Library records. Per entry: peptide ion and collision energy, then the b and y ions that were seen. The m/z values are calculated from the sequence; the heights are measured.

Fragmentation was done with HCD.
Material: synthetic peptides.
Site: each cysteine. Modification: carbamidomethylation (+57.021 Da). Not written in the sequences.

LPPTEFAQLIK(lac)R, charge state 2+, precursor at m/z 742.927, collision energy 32
175.12	25	y1
211.14	24	b2
308.20	2	b3
375.24	6	y2
601.40	2	y4
637.86	8	y10++
685.36	2	b6
686.39	100	y11++
729.46	7	y5
800.50	8	y6
884.45	1	b8
947.57	11	y7
997.54	3	b9
1076.61	9	y8
1177.66	5	y9
1274.71	43	y10
1371.76	1	y11

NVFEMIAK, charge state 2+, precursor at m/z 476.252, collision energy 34
147.11	74	y1
214.12	32	b2
218.15	59	y2
331.23	34	y3
361.19	7	b3
462.27	37	y4
591.32	41	y5
738.39	100	y6
837.45	9	y7

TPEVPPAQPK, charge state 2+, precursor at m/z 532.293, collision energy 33
147.11	58	y1
199.11	18	b2
244.17	14	y2
319.19	8	y6++
328.15	36	b3
368.72	1	y7++
372.22	1	y3
427.22	7	b4
481.77	7	y9++
524.27	17	b5
540.31	10	y5
637.37	100	y6
736.44	12	y7
820.42	2	b8
865.48	6	y8
962.53	1	y9

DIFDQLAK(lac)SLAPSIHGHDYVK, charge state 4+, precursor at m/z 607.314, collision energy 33
147.11	22	y1
229.12	36	b2
246.18	10	y2
331.17	2	y5++
376.19	7	b3
384.86	4	y10+++
409.24	14	y3
428.21	15	y7++
484.75	4	y8++
491.21	5	b4
502.26	1	b8++
524.27	6	y4
528.27	8	y9++
541.95	5	y14+++
576.79	100	y10++
612.31	49	y11++
619.27	14	b5
661.33	7	y5
668.85	14	y12++
686.36	2	b12++
712.37	44	y13++
718.35	29	y6
732.36	15	b6
803.39	11	b7
812.43	21	y14++
847.95	14	y15++
855.41	33	y7
904.49	5	y16++
968.49	7	y8
1003.51	3	b8
1055.53	12	y9
1090.54	2	b9
1152.58	72	y10
1223.62	19	y11
1336.70	4	y12
1423.73	7	y13

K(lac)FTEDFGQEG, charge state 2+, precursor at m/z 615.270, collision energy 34
205.08	23	y2
348.19	55	b2
449.24	30	b3
578.28	13	b4
693.31	100	b5
840.38	15	b6
897.40	13	b7

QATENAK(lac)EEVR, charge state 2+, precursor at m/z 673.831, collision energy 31
175.12	100	y1
200.10	33	b2
274.19	60	y2
301.15	13	b3
366.70	5	y5++
403.23	33	y3
430.19	8	b4
459.24	5	y7++
523.76	2	y8++
532.27	60	y4
574.28	5	y9++
615.27	7	b6
732.39	59	y5
803.43	57	y6
917.47	72	y7
1046.51	37	y8
1147.56	74	y9
1172.54	2	b10
1218.60	6	y10

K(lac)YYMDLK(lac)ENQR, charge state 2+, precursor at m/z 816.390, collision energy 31
175.12	29	y1
303.18	9	y2
364.19	66	b2
417.22	25	y3
430.24	3	y6++
527.25	66	b3
546.26	36	y4
553.27	1	y8++
608.28	1	b8++
658.29	2	b4
746.38	31	y5
773.32	7	b5
859.46	47	y6
974.49	75	y7
1086.52	1	b7
1105.53	51	y8
1215.56	1	b8
1268.59	100	y9
1431.66	24	y10
1457.66	1	b10